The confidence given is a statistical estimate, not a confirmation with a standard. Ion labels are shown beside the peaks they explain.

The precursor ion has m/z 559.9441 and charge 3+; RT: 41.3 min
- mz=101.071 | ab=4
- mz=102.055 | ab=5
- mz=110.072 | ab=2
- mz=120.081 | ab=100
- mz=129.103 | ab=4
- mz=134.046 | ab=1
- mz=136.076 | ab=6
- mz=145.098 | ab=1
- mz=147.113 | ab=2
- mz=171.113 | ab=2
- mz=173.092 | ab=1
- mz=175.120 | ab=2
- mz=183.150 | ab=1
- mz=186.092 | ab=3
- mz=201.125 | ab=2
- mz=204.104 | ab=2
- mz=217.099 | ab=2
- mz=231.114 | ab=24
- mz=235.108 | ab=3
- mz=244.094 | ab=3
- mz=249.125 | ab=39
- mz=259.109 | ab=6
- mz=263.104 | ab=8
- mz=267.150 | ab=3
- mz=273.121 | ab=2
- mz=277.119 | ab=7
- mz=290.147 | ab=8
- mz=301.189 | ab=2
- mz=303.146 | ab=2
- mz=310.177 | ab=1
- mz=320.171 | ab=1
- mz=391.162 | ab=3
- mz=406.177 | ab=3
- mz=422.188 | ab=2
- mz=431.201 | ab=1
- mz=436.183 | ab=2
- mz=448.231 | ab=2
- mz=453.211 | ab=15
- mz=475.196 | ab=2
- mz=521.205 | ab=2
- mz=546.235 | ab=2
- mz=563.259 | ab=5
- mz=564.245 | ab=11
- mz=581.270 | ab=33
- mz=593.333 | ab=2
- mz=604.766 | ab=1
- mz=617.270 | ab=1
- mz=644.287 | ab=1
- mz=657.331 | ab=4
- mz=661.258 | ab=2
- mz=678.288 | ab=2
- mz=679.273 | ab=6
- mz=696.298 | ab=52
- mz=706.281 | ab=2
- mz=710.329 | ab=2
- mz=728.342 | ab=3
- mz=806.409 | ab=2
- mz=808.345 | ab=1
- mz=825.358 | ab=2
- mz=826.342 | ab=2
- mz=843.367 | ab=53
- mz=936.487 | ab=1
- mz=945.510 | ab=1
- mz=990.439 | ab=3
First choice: no reliable match
Precursor neutral mass: 1676.810 Da

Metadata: Species sampled: Saccharomyces cerevisiae. Sample conditions: material: mitochondria; genotype: fmp40 deletion; method: Orbitrap Exploris 480, DDA positive mode. Digestion of the proteins employed trypsin. MS/MS fragmentation: HCD.